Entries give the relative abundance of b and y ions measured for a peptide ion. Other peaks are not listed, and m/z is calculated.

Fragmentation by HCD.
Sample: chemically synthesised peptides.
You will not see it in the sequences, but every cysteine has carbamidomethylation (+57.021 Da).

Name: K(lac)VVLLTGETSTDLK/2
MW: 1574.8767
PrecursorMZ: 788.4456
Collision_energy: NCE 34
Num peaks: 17
147.113 16 y(1)
260.197 19 y(2)
300.192 100 b(2)
375.224 10 y(3)
399.260 84 b(3)
476.271 15 y(4)
512.344 20 b(4)
563.304 16 y(5)
625.428 3 b(5)
664.351 23 y(6)
793.394 7 y(7)
850.415 46 y(8)
951.463 76 y(9)
1064.547 65 y(10)
1177.631 56 y(11)
1276.699 63 y(12)
1375.768 4 y(13)

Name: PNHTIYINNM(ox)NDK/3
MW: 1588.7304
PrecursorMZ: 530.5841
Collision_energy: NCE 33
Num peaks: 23
147.113 29 y(1)
175.085 2 b(3)++
212.103 11 b(2)
225.608 9 b(4)++
262.140 11 y(2)
282.150 10 b(5)++
349.162 33 b(3)
363.682 14 b(6)++
376.156 3 y(6)++
376.183 22 y(3)
432.698 3 y(7)++
450.210 58 b(4)
477.246 3 b(8)++
523.218 19 y(4)
563.294 64 b(5)
637.261 42 y(5)
726.357 86 b(6)
751.304 100 y(6)
839.441 7 b(7)
864.388 24 y(7)
953.484 6 b(8)
1027.451 14 y(8)
1067.527 2 b(9)

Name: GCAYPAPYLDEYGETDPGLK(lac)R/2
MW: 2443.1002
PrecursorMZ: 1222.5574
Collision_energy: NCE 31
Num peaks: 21
175.119 14 y(1)
452.160 1 b(4)
488.319 1 y(3)
549.213 2 b(5)
642.393 100 y(5)
757.420 10 y(6)
858.468 2 y(7)
864.410 1 y(14)++
912.936 18 y(15)++
948.455 2 y(16)++
987.511 4 y(8)
996.981 5 y(17)++
1044.532 17 y(9)
1078.513 8 y(18)++
1207.595 6 y(10)
1336.638 2 y(11)
1451.665 4 y(12)
1564.749 3 y(13)
1727.812 4 y(14)
1824.865 12 y(15)
1992.955 6 y(17)

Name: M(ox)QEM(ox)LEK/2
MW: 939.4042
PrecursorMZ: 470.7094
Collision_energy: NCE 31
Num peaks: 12
147.113 100 y(1)
276.101 27 b(2)
276.155 37 y(2)
389.239 19 y(3)
397.192 14 y(6)++
405.144 12 b(3)
536.275 47 y(4)
552.179 15 b(4)
665.263 12 b(5)
665.317 60 y(5)
793.376 26 y(6)
794.306 6 b(6)

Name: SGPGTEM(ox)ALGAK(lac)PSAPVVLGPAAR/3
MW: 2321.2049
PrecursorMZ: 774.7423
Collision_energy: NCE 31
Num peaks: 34
145.061 1 b(2)
175.119 22 y(1)
236.137 2 y(5)++
242.114 2 b(3)
246.156 1 y(2)
414.246 20 y(4)
440.274 16 y(9)++
471.267 52 y(5)
475.793 1 y(10)++
519.309 1 y(11)++
529.225 2 b(6)
567.835 10 y(12)++
584.352 32 y(6)
594.782 3 b(12)++
643.308 6 b(13)++
667.893 4 y(13)++
676.261 1 b(7)
683.420 30 y(7)
722.343 1 b(15)++
747.298 5 b(8)
782.488 7 y(8)
860.382 15 b(9)
879.541 100 y(9)
917.403 4 b(10)
926.480 1 b(19)++
950.578 10 y(10)
988.440 11 b(11)
1012.546 2 y(20)++
1037.610 14 y(11)
1134.663 49 y(12)
1188.557 15 b(12)
1372.641 1 b(14)
1443.678 3 b(15)
1738.868 1 b(18)

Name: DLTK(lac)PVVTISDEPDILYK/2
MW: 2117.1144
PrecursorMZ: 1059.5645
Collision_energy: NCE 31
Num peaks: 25
147.113 14 y(1)
229.118 53 b(2)
310.176 10 y(2)
330.166 34 b(3)
423.260 5 y(3)
530.282 19 b(4)
536.344 10 y(4)
627.335 6 b(5)
726.403 14 b(6)
748.424 26 y(6)
794.927 3 y(14)++
825.472 10 b(7)
848.438 3 b(15)++
877.467 13 y(7)
894.985 13 y(15)++
926.519 1 b(8)
992.494 14 y(8)
1079.526 54 y(9)
1192.610 20 y(10)
1293.657 53 y(11)
1392.726 27 y(12)
1467.758 1 b(13)
1491.794 1 y(13)
1588.847 100 y(14)
1788.963 2 y(15)

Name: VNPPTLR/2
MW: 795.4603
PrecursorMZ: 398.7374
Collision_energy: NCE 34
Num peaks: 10
175.119 38 y(1)
214.119 16 b(2)
243.655 18 y(4)++
288.203 8 y(2)
292.182 43 y(5)++
311.171 2 b(3)
389.251 21 y(3)
486.303 90 y(4)
583.356 100 y(5)
697.399 5 y(6)

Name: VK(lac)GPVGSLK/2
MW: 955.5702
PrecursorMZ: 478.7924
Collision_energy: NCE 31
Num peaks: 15
147.113 39 y(1)
260.197 5 y(2)
300.192 30 b(2)
347.229 8 y(3)
357.213 13 b(3)
404.250 12 y(4)
429.258 23 y(8)++
454.266 3 b(4)
503.319 2 y(5)
553.334 1 b(5)
600.372 14 y(6)
657.393 100 y(7)
697.388 1 b(7)
810.472 1 b(8)
857.509 15 y(8)

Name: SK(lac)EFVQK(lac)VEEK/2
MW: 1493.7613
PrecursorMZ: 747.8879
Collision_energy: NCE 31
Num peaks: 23
147.113 100 y(1)
276.155 45 y(2)
288.155 77 b(2)
396.200 8 b(6)++
405.198 20 y(3)
417.198 47 b(3)
466.258 2 y(7)++
504.266 16 y(4)
539.793 3 y(8)++
545.793 1 b(8)++
564.266 14 b(4)
604.314 5 y(9)++
663.335 4 b(5)
704.372 43 y(10)++
704.383 43 y(5)
791.393 4 b(6)
832.441 26 y(6)
931.509 17 y(7)
991.509 4 b(7)
1078.578 26 y(8)
1090.578 1 b(8)
1207.620 48 y(9)
1219.620 1 b(9)

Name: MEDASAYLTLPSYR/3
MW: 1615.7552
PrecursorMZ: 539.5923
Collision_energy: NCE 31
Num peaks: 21
175.119 26 y(1)
261.090 7 b(2)
261.637 14 y(4)++
318.179 3 y(5)++
338.182 3 y(2)
376.117 5 b(3)
425.214 3 y(3)
425.245 2 y(7)++
447.154 4 b(4)
522.267 100 y(4)
534.186 2 b(5)
605.224 7 b(6)
635.351 15 y(5)
736.399 21 y(6)
768.287 5 b(7)
849.483 7 y(7)
881.371 3 b(8)
982.419 1 b(9)
1095.503 1 b(10)
1170.615 1 y(10)
1485.722 1 y(13)

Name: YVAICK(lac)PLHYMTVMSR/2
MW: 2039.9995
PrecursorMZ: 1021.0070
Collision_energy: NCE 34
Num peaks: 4
175.119 18 y(1)
263.139 100 b(2)
334.176 96 b(3)
724.348 5 y(6)

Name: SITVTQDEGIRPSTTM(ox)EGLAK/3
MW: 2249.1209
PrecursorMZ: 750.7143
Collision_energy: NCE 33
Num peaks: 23
147.113 21 y(1)
201.123 81 b(2)
218.150 28 y(2)
302.171 40 b(3)
331.234 5 y(3)
388.255 17 y(4)
401.239 2 b(4)
517.298 2 y(5)
603.811 8 y(11)++
664.333 3 y(6)
688.864 15 y(13)++
753.385 20 y(14)++
765.381 2 y(7)
810.898 27 y(15)++
866.429 15 y(8)
867.422 9 b(16)++
874.928 29 y(16)++
925.452 100 y(17)++
974.986 34 y(18)++
1016.996 8 b(19)++
1025.510 67 y(19)++
1050.514 11 y(10)
1200.622 32 b(11)

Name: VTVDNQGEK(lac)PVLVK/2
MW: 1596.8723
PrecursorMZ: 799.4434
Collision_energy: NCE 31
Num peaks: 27
147.113 74 y(1)
201.123 76 b(2)
246.181 35 y(2)
300.192 8 b(3)
359.265 34 y(3)
415.219 16 b(4)
458.334 3 y(4)
529.262 10 b(5)
535.316 1 y(9)++
555.386 98 y(5)
592.338 11 y(10)++
620.314 5 b(11)++
649.851 1 y(11)++
657.320 10 b(6)
699.385 6 y(12)++
714.342 1 b(7)
755.503 40 y(6)
843.384 6 b(8)
884.545 14 y(7)
941.567 100 y(8)
1043.500 6 b(9)
1069.625 14 y(9)
1140.553 1 b(10)
1183.668 24 y(10)
1298.695 24 y(11)
1397.763 6 y(12)
1498.811 1 y(13)

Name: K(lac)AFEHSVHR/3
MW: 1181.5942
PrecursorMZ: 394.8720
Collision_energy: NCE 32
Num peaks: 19
156.593 1 y(2)++
175.119 100 y(1)
249.643 1 y(4)++
272.160 8 b(2)
312.178 4 y(2)
318.172 29 y(5)++
343.169 2 b(5)++
382.694 6 y(6)++
411.246 6 y(3)
419.229 6 b(3)
456.228 24 y(7)++
491.746 26 y(8)++
498.278 21 y(4)
548.271 3 b(4)
635.337 10 y(5)
685.330 1 b(5)
764.380 3 y(6)
772.362 1 b(6)
871.431 1 b(7)